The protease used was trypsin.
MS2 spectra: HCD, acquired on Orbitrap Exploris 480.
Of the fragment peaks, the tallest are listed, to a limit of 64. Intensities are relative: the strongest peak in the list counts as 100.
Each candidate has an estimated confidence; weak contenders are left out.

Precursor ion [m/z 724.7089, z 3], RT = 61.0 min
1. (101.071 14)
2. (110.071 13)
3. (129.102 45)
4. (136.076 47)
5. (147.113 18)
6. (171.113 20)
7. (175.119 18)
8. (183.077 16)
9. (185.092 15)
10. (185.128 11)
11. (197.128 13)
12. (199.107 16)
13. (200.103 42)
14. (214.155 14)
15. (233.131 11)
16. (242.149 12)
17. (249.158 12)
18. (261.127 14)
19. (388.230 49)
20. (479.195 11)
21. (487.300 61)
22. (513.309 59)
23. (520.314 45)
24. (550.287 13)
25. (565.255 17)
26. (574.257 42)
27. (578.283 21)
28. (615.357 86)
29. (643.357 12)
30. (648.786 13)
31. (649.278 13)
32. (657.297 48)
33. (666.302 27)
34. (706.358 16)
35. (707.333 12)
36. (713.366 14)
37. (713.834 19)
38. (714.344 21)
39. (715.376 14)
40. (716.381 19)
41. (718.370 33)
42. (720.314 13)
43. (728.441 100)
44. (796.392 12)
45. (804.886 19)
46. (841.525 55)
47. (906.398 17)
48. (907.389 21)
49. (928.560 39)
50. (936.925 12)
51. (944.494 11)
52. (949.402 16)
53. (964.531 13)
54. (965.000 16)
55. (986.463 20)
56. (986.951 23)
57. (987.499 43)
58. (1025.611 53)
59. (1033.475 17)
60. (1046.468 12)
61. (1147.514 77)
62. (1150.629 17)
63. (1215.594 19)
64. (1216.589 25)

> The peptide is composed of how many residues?
It has 21 residues.

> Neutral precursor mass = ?
M = (m/z − 1.00728) × 3 = 2171.105 Da.

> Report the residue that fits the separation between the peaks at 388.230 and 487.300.
It works out to 99.070, which fits valine (V) (residue mass 99.068).

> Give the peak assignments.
{"y1+": 175.12, "y4+": 388.23, "y5+": 487.30, "y6+": 615.36, "y7+": 728.44, "y8+": 841.53, "y9+": 928.56, "y10+": 1025.61, "y10++": 513.31, "b2+": 199.11, "b10+": 1033.48, "b11+": 1147.51, "b11++": 574.26, "b13++": 666.30, "b11-H2O++": 565.26, "b13-H2O++": 657.30, "b14-H2O++": 713.83, "a2+": 171.11, "int PS": 185.09, "int LQ-CO": 214.16, "int LQ": 242.15, "immonium Q": 101.07}

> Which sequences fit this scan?
TPSNFRGEGSNPSLLQVGGVR
Match probability: 99%

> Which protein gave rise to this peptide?
LruC domain-containing protein (DWW10_15940, A0A412Y2D3, Bacteroides intestinalis), residues 556 to 576 (other genes whose proteins hold it: 5).

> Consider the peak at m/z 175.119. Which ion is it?
It is y1+ at m/z 175.119: the last residue (R), charge 1+.

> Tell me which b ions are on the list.
b2, b10, b11 and b13.

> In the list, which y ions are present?
y1, y4, y5, y6, y7, y8, y9 and y10.